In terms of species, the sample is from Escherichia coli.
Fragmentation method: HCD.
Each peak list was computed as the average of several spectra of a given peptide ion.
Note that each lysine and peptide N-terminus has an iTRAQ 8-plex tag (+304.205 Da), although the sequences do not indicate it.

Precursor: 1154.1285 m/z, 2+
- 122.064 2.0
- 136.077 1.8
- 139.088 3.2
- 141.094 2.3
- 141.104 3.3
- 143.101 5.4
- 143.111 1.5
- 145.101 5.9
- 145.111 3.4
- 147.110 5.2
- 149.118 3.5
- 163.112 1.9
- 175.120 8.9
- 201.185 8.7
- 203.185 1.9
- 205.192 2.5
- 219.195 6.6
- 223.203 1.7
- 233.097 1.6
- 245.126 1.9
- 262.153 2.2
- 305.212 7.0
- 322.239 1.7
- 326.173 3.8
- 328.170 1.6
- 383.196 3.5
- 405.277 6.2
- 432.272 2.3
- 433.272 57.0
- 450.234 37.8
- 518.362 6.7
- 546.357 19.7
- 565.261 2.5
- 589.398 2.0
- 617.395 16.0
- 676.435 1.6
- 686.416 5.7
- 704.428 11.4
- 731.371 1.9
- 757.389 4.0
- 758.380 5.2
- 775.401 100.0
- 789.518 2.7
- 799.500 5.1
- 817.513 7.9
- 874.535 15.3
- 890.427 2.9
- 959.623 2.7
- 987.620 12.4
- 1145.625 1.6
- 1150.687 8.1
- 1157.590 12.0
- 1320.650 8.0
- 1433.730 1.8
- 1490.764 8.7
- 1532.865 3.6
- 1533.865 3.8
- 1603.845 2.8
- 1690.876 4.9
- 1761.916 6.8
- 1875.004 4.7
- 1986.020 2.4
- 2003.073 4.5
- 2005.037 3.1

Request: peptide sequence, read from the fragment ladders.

The precursor m/z of 1154.1285 at charge 2+ translates to a neutral mass of 2306.242 Da.

y series (read from the C-terminus; start 19.018, water plus a proton):
y1 175.120: +156.102 = R
y2 262.153: +87.033 = S
y4 450.234: +188.081 = maybe G + M, or S + T; order not shown
y5 565.261: +115.027 = D
y7 775.401: +210.140 = maybe L/I + P; order not shown
y8 890.427: +115.026 = D
y 1157.590: +267.163 = an unresolved gap
y 1320.650: +163.060 = Y
y 1433.730: +113.080 = L/I
y 1490.764: +57.034 = G
y 1603.845: +113.081 = L/I
y 1690.876: +87.031 = S
y 1761.916: +71.040 = A
y 1875.004: +113.088 = L/I
From the last y ion to the whole peptide (MH+): 432.25 = Q with the terminal +304.21

b series, reading in from the N-terminus, initial value a proton (1.007):
b1 433.272: +432.265 = Q with the terminal +304.21
b2 546.357: +113.085 = L/I
b3 617.395: +71.038 = A
b4 704.428: +87.033 = S
b5 817.513: +113.085 = L/I
b6 874.535: +57.022 = G
b7 987.620: +113.085 = L/I
b8 1150.687: +163.067 = Y
b 1532.865: +382.178 = an unresolved gap

Result: QLASLGLY<gap 267.163>D<gap 210.140>D<gap 188.081>SR, incomplete where a mass is shown. L is written for L/I.

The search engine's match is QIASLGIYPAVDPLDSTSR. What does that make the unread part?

PAV accounts for the 267.163 gap (calc. 267.158).
PL accounts for the 210.140 gap (calc. 210.137).
ST accounts for the 188.081 gap (calc. 188.080).
Peptide mass: 2306.242 Da (calculated).

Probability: 99%
Ion assignments: 136.077 = immonium Y, 175.120 = y1, 245.126 = y2-NH3, 262.153 = y2, 305.212 = tag ion, 326.173 = internal DPL, 383.196 = internal PAVD, 405.277 = a1, 433.272 = b1, 450.234 = y4, 518.362 = a2, 546.357 = b2, 565.261 = y5, 589.398 = a3, 617.395 = b3, 676.435 = a4, 686.416 = b4-H2O, 704.428 = b4, 757.389 = y7-H2O, 758.380 = y7-NH3, 775.401 = y7, 789.518 = a5, 799.500 = b5-H2O, 817.513 = b5, 874.535 = b6, 890.427 = y8, 959.623 = a7, 987.620 = b7, 1145.625 = p-NH3^2, 1150.687 = b8, 1157.590 = y11, 1320.650 = y12, 1433.730 = y13, 1490.764 = y14, 1532.865 = b12, 1533.865 = b12+i, 1603.845 = y15, 1690.876 = y16, 1761.916 = y17, 1875.004 = y18